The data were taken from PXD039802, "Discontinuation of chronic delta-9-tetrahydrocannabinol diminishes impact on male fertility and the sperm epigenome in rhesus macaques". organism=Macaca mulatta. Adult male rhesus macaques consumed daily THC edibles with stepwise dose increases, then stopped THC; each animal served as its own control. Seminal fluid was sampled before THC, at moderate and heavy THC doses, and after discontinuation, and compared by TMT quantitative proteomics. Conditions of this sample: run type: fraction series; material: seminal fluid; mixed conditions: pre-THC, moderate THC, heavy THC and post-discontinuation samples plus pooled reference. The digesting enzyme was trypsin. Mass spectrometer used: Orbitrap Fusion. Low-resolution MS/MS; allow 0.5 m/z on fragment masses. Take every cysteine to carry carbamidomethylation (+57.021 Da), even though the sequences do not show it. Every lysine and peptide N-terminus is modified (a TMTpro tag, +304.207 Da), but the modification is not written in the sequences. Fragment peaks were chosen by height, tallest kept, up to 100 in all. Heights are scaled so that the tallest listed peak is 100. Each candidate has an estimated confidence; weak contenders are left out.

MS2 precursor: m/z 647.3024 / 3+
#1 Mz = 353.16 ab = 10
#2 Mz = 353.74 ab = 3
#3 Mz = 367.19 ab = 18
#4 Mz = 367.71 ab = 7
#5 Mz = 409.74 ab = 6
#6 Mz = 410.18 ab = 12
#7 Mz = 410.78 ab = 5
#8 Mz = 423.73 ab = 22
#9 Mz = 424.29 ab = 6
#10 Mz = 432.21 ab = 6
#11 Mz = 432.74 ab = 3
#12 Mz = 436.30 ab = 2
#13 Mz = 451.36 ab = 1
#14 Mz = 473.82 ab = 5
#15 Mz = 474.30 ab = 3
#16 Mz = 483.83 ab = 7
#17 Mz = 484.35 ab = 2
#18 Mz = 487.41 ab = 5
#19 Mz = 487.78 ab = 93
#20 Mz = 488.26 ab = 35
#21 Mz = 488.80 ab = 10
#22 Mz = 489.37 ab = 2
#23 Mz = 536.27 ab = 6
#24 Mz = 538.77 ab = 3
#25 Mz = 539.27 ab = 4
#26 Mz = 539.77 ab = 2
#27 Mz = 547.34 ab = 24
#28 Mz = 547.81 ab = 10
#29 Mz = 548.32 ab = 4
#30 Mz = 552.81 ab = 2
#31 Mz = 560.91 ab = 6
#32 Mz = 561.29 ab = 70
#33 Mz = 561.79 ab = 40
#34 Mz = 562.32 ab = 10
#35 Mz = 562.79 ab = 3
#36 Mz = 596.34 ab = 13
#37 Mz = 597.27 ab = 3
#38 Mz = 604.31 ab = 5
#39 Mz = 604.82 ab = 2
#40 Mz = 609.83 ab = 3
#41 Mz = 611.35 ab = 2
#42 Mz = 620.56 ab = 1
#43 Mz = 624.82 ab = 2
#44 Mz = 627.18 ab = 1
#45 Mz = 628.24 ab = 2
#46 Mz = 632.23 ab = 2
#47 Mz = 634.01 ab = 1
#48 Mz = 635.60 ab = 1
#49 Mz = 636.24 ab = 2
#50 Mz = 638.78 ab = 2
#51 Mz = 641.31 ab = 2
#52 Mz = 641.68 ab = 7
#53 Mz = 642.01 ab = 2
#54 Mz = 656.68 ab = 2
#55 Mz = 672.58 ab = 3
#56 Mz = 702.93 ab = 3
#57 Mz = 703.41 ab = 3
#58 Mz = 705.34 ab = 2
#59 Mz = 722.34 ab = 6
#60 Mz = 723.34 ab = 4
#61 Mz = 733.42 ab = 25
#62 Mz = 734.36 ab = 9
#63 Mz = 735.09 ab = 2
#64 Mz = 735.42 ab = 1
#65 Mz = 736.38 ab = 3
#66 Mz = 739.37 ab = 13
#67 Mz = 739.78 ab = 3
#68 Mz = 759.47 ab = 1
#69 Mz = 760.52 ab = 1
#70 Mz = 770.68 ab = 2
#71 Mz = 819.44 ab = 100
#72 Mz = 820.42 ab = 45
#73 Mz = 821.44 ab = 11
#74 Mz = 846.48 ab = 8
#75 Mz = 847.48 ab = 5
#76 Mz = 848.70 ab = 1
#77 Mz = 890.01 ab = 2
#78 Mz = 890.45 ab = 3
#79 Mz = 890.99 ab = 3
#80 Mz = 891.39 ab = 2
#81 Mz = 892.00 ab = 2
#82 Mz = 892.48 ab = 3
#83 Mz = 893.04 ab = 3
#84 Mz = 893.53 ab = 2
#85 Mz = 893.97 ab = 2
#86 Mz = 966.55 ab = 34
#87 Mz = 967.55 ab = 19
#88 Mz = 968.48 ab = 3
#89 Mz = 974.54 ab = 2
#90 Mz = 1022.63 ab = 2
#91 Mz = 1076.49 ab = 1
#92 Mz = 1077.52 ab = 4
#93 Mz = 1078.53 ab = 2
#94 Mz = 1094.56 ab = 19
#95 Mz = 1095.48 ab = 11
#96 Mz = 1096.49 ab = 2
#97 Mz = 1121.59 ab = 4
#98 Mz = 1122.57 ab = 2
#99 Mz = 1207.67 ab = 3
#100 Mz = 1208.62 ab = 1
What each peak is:
- y4, 536.27
- y6, 722.34
- y7, 819.44
- y7^2, 410.18
- y8, 966.55
- y8^2, 483.83
- y9, 1094.56
- y9^2, 547.81
- y10, 1207.67
- y10^2, 604.31
- b1, 436.30
- b2, 596.34
- b3, 733.42
- b3^2, 367.19
- b4, 846.48
- b4^2, 423.73
- b5^2, 487.78
- b6, 1121.59
- b6^2, 561.29
- b7^2, 609.83
- b9^2, 702.93
- y9-NH3, 1077.52
- b2 13C, 597.27
- y6 13C, 723.34
- b3 13C, 734.36
- y7 13C, 820.42
- b4 13C, 847.48
- y8 13C, 967.55
- y9-NH3 13C, 1078.53
- y9 13C, 1095.48
- b6 13C, 1122.57
- y10 13C, 1208.62
Interpretation: MCHLQFPGENCSR [99%]
Modifications: only the fixed ones; Intensity explained: 64%; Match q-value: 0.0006; Precursor neutral mass: 1938.885 Da